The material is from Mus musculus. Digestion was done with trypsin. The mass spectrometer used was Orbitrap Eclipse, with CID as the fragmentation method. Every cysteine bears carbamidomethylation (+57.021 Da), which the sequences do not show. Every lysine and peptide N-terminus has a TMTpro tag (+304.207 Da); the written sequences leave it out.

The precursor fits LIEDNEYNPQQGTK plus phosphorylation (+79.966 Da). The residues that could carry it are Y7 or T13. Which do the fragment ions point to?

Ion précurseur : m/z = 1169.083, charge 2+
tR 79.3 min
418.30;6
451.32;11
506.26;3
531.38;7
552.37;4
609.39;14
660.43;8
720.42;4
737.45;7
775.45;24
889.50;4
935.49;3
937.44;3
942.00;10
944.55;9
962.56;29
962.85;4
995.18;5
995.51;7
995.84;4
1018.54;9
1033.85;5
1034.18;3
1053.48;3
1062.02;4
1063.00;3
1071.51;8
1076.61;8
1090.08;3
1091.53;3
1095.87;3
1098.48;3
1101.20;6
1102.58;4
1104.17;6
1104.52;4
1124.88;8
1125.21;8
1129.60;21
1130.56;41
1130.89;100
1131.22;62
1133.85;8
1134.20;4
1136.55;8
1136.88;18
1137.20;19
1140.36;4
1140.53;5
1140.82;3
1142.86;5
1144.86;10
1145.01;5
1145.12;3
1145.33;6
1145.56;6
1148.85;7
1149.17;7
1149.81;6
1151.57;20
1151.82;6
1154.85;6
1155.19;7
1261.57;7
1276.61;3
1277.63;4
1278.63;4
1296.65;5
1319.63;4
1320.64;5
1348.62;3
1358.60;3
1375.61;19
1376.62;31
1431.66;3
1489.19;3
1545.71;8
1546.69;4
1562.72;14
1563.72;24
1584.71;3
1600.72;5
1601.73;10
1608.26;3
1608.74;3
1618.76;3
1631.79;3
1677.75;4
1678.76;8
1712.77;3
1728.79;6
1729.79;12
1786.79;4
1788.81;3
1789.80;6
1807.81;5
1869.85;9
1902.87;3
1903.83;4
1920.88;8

It sits on Y7: LIEDNEY[+79.9663]NPQQGTK. What is seen for y3 at 609.39, y6 at 962.56 and b8 at 1375.61 fits Y7 and does not fit T13.

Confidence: near certain
Fragment matches: 451.32 [y1] | 552.37 [y2] | 609.39 [y3] | 737.45 [y4] | 962.56 [y6] | 1076.61 [y7] | 1319.63 [y8] | 1562.72 [y10] | 1677.75 [y11] | 418.30 [b1] | 531.38 [b2] | 660.43 [b3] | 775.45 [b4] | 889.50 [b5] | 1018.54 [b6] | 1261.57 [b7] | 1375.61 [b8] | 1600.72 [b10] | 1728.79 [b11] | 720.42 [y4-NH3] | 944.55 [y6-H2O] | 1431.66 [y9-NH3] | 1320.64 [y8 13C] | 1376.62 [b8 13C] | 1563.72 [y10 13C] | 1601.73 [b10 13C] | 1729.79 [b11 13C]